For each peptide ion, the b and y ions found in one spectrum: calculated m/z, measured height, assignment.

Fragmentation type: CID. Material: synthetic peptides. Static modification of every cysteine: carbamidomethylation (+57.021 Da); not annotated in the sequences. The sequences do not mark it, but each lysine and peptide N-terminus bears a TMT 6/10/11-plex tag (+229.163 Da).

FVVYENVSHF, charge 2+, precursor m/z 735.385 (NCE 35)
1. x = 303.15 | ab = 34 | annotation = y2
2. x = 377.24 | ab = 12 | annotation = b1
3. x = 390.18 | ab = 30 | annotation = y3
4. x = 448.20 | ab = 3 | annotation = y7^2
5. x = 476.31 | ab = 17 | annotation = b2
6. x = 489.25 | ab = 6 | annotation = y4
7. x = 547.27 | ab = 1 | annotation = y9^2
8. x = 575.38 | ab = 45 | annotation = b3
9. x = 603.29 | ab = 16 | annotation = y5
10. x = 652.85 | ab = 85 | annotation = b9^2
11. x = 738.44 | ab = 8 | annotation = b4
12. x = 867.48 | ab = 34 | annotation = b5
13. x = 895.39 | ab = 10 | annotation = y7
14. x = 981.52 | ab = 42 | annotation = b6
15. x = 994.46 | ab = 8 | annotation = y8
16. x = 1080.59 | ab = 86 | annotation = b7
17. x = 1093.53 | ab = 8 | annotation = y9
18. x = 1167.62 | ab = 100 | annotation = b8

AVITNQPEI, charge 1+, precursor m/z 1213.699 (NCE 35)
1. x = 400.28 | ab = 9 | annotation = b2
2. x = 513.36 | ab = 14 | annotation = b3
3. x = 614.41 | ab = 11 | annotation = b4
4. x = 728.45 | ab = 18 | annotation = b5
5. x = 814.43 | ab = 1 | annotation = y7
6. x = 856.51 | ab = 100 | annotation = b6
7. x = 913.50 | ab = 1 | annotation = y8
8. x = 953.56 | ab = 2 | annotation = b7
9. x = 1082.60 | ab = 18 | annotation = b8

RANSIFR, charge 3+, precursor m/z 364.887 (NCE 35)
1. x = 175.12 | ab = 39 | annotation = y1
2. x = 193.64 | ab = 12 | annotation = b1^2
3. x = 218.14 | ab = 4 | annotation = y3^2
4. x = 229.16 | ab = 6 | annotation = b2^2
5. x = 261.66 | ab = 3 | annotation = y4^2
6. x = 286.18 | ab = 9 | annotation = b3^2
7. x = 318.68 | ab = 5 | annotation = y5^2
8. x = 322.19 | ab = 100 | annotation = y2
9. x = 329.70 | ab = 28 | annotation = b4^2
10. x = 354.20 | ab = 31 | annotation = y6^2
11. x = 386.27 | ab = 51 | annotation = b1
12. x = 435.27 | ab = 34 | annotation = y3
13. x = 457.31 | ab = 10 | annotation = b2
14. x = 459.77 | ab = 94 | annotation = b6^2
15. x = 522.30 | ab = 19 | annotation = y4
16. x = 571.35 | ab = 2 | annotation = b3
17. x = 636.35 | ab = 4 | annotation = y5
18. x = 707.38 | ab = 4 | annotation = y6
19. x = 771.47 | ab = 9 | annotation = b5

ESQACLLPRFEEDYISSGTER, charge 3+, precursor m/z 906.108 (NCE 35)
1. x = 359.21 | ab = 21 | annotation = b1
2. x = 405.21 | ab = 3 | annotation = y3
3. x = 446.24 | ab = 13 | annotation = b2
4. x = 456.72 | ab = 3 | annotation = y8^2
5. x = 462.23 | ab = 5 | annotation = y4
6. x = 514.24 | ab = 5 | annotation = y9^2
7. x = 549.26 | ab = 8 | annotation = y5
8. x = 574.30 | ab = 18 | annotation = b3
9. x = 636.29 | ab = 18 | annotation = y6
10. x = 642.85 | ab = 26 | annotation = b9^2
11. x = 643.28 | ab = 28 | annotation = y11^2
12. x = 645.34 | ab = 13 | annotation = b4
13. x = 716.38 | ab = 13 | annotation = b10^2
14. x = 749.38 | ab = 15 | annotation = y7
15. x = 780.91 | ab = 10 | annotation = b11^2
16. x = 794.87 | ab = 3 | annotation = y13^2
17. x = 805.37 | ab = 28 | annotation = b5
18. x = 843.39 | ab = 41 | annotation = y14^2
19. x = 845.43 | ab = 59 | annotation = b12^2
20. x = 899.93 | ab = 5 | annotation = y15^2
21. x = 912.44 | ab = 100 | annotation = y8
22. x = 918.46 | ab = 33 | annotation = b6
23. x = 984.47 | ab = 46 | annotation = b14^2
24. x = 1027.47 | ab = 23 | annotation = y9
25. x = 1031.54 | ab = 67 | annotation = b7
26. x = 1036.49 | ab = 10 | annotation = y17^2
27. x = 1041.01 | ab = 26 | annotation = b15^2
28. x = 1072.01 | ab = 5 | annotation = y18^2
29. x = 1128.59 | ab = 21 | annotation = b8
30. x = 1136.04 | ab = 8 | annotation = y19^2
31. x = 1156.51 | ab = 31 | annotation = y10
32. x = 1207.08 | ab = 8 | annotation = b19^2
33. x = 1271.60 | ab = 5 | annotation = b20^2
34. x = 1285.55 | ab = 5 | annotation = y11
35. x = 1432.62 | ab = 10 | annotation = y12

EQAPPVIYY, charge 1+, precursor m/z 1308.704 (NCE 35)
1. x = 487.27 | ab = 28 | annotation = b2
2. x = 557.30 | ab = 1 | annotation = y4
3. x = 558.31 | ab = 64 | annotation = b3
4. x = 654.35 | ab = 1 | annotation = y5
5. x = 655.36 | ab = 11 | annotation = b4
6. x = 751.40 | ab = 76 | annotation = y6
7. x = 752.41 | ab = 6 | annotation = b5
8. x = 822.44 | ab = 3 | annotation = y7
9. x = 851.48 | ab = 57 | annotation = b6
10. x = 950.50 | ab = 2 | annotation = y8
11. x = 964.57 | ab = 100 | annotation = b7
12. x = 1127.63 | ab = 68 | annotation = b8

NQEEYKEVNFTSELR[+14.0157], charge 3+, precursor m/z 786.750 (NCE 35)
1. x = 302.22 | ab = 23 | annotation = y2
2. x = 344.21 | ab = 4 | annotation = b1
3. x = 472.27 | ab = 4 | annotation = b2
4. x = 518.29 | ab = 1 | annotation = y4
5. x = 601.31 | ab = 10 | annotation = b3
6. x = 619.34 | ab = 4 | annotation = y5
7. x = 625.84 | ab = 14 | annotation = b6^2
8. x = 690.36 | ab = 29 | annotation = b7^2
9. x = 730.36 | ab = 15 | annotation = b4
10. x = 733.41 | ab = 5 | annotation = y10^2
11. x = 739.90 | ab = 20 | annotation = b8^2
12. x = 766.41 | ab = 10 | annotation = y6
13. x = 796.92 | ab = 21 | annotation = b9^2
14. x = 814.95 | ab = 21 | annotation = y11^2
15. x = 870.45 | ab = 15 | annotation = b10^2
16. x = 879.47 | ab = 14 | annotation = y12^2
17. x = 880.45 | ab = 14 | annotation = y7
18. x = 893.42 | ab = 4 | annotation = b5
19. x = 920.98 | ab = 12 | annotation = b11^2
20. x = 943.99 | ab = 9 | annotation = y13^2
21. x = 964.49 | ab = 14 | annotation = b12^2
22. x = 979.52 | ab = 13 | annotation = y8
23. x = 1008.02 | ab = 7 | annotation = y14^2
24. x = 1029.02 | ab = 100 | annotation = b13^2
25. x = 1085.56 | ab = 16 | annotation = b14^2
26. x = 1108.56 | ab = 8 | annotation = y9
27. x = 1250.68 | ab = 1 | annotation = b6

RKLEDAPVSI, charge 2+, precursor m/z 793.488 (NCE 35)
1. x = 415.26 | ab = 2 | annotation = y4
2. x = 486.29 | ab = 5 | annotation = y5
3. x = 550.85 | ab = 100 | annotation = b5^2
4. x = 586.36 | ab = 9 | annotation = b6^2
5. x = 634.89 | ab = 10 | annotation = b7^2
6. x = 684.42 | ab = 22 | annotation = b8^2
7. x = 727.94 | ab = 14 | annotation = b9^2
8. x = 985.66 | ab = 2 | annotation = b4
9. x = 1100.68 | ab = 17 | annotation = b5
10. x = 1171.72 | ab = 4 | annotation = b6

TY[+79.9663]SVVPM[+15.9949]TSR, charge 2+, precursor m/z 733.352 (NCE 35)
1. x = 262.15 | ab = 2 | annotation = y2
2. x = 331.22 | ab = 3 | annotation = b1
3. x = 363.20 | ab = 2 | annotation = y3
4. x = 446.73 | ab = 2 | annotation = y8^2
5. x = 568.25 | ab = 2 | annotation = y9^2
6. x = 574.25 | ab = 2 | annotation = b2
7. x = 607.29 | ab = 54 | annotation = y5
8. x = 661.28 | ab = 26 | annotation = b3
9. x = 706.36 | ab = 11 | annotation = y6
10. x = 760.35 | ab = 17 | annotation = b4
11. x = 805.42 | ab = 2 | annotation = y7
12. x = 859.42 | ab = 100 | annotation = b5
13. x = 892.46 | ab = 2 | annotation = y8
14. x = 956.47 | ab = 1 | annotation = b6
15. x = 1103.50 | ab = 2 | annotation = b7
16. x = 1135.49 | ab = 2 | annotation = y9
17. x = 1291.58 | ab = 2 | annotation = b9

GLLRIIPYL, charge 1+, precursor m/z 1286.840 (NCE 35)
1. x = 400.28 | ab = 23 | annotation = b2
2. x = 513.36 | ab = 40 | annotation = b3
3. x = 669.46 | ab = 86 | annotation = b4
4. x = 774.49 | ab = 14 | annotation = y6
5. x = 782.54 | ab = 43 | annotation = b5
6. x = 887.57 | ab = 11 | annotation = y7
7. x = 895.63 | ab = 80 | annotation = b6
8. x = 992.68 | ab = 6 | annotation = b7
9. x = 1000.66 | ab = 14 | annotation = y8
10. x = 1155.75 | ab = 100 | annotation = b8

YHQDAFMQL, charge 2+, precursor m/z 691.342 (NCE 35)
1. x = 260.16 | ab = 7 | annotation = y2
2. x = 387.19 | ab = 10 | annotation = b4^2
3. x = 391.20 | ab = 5 | annotation = y3
4. x = 393.23 | ab = 1 | annotation = b1
5. x = 422.71 | ab = 19 | annotation = b5^2
6. x = 495.23 | ab = 2 | annotation = y8^2
7. x = 496.25 | ab = 52 | annotation = b6^2
8. x = 530.29 | ab = 6 | annotation = b2
9. x = 538.27 | ab = 2 | annotation = y4
10. x = 561.77 | ab = 32 | annotation = b7^2
11. x = 609.31 | ab = 1 | annotation = y5
12. x = 625.79 | ab = 100 | annotation = b8^2
13. x = 658.35 | ab = 6 | annotation = b3
14. x = 773.38 | ab = 7 | annotation = b4
15. x = 844.42 | ab = 15 | annotation = b5
16. x = 852.39 | ab = 2 | annotation = y7
17. x = 989.45 | ab = 2 | annotation = y8
18. x = 991.48 | ab = 27 | annotation = b6
19. x = 1122.52 | ab = 30 | annotation = b7

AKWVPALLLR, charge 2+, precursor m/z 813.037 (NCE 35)
1. x = 288.20 | ab = 2 | annotation = y2
2. x = 301.21 | ab = 5 | annotation = b1
3. x = 401.29 | ab = 4 | annotation = y3
4. x = 514.37 | ab = 4 | annotation = y4
5. x = 520.84 | ab = 3 | annotation = b5^2
6. x = 556.36 | ab = 58 | annotation = b6^2
7. x = 585.41 | ab = 5 | annotation = y5
8. x = 612.90 | ab = 77 | annotation = b7^2
9. x = 658.47 | ab = 39 | annotation = b2
10. x = 662.94 | ab = 40 | annotation = y9^2
11. x = 669.44 | ab = 100 | annotation = b8^2
12. x = 682.46 | ab = 60 | annotation = y6
13. x = 725.98 | ab = 26 | annotation = b9^2
14. x = 781.53 | ab = 64 | annotation = y7
15. x = 844.54 | ab = 36 | annotation = b3
16. x = 943.61 | ab = 71 | annotation = b4
17. x = 967.61 | ab = 42 | annotation = y8
18. x = 1040.67 | ab = 1 | annotation = b5
19. x = 1111.70 | ab = 11 | annotation = b6
20. x = 1224.79 | ab = 19 | annotation = b7
21. x = 1324.87 | ab = 18 | annotation = y9
22. x = 1337.87 | ab = 22 | annotation = b8
23. x = 1450.95 | ab = 44 | annotation = b9

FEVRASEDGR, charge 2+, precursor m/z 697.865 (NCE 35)
1. x = 232.14 | ab = 40 | annotation = y2
2. x = 347.17 | ab = 7 | annotation = y3
3. x = 377.24 | ab = 2 | annotation = b1
4. x = 445.23 | ab = 2 | annotation = y8^2
5. x = 506.28 | ab = 14 | annotation = b2
6. x = 524.78 | ab = 2 | annotation = b7^2
7. x = 563.24 | ab = 1 | annotation = y5
8. x = 582.30 | ab = 8 | annotation = b8^2
9. x = 605.35 | ab = 2 | annotation = b3
10. x = 610.81 | ab = 13 | annotation = b9^2
11. x = 634.28 | ab = 6 | annotation = y6
12. x = 761.45 | ab = 3 | annotation = b4
13. x = 832.49 | ab = 1 | annotation = b5
14. x = 889.45 | ab = 5 | annotation = y8
15. x = 919.52 | ab = 1 | annotation = b6
16. x = 1048.56 | ab = 13 | annotation = b7
17. x = 1163.59 | ab = 100 | annotation = b8
18. x = 1220.61 | ab = 4 | annotation = b9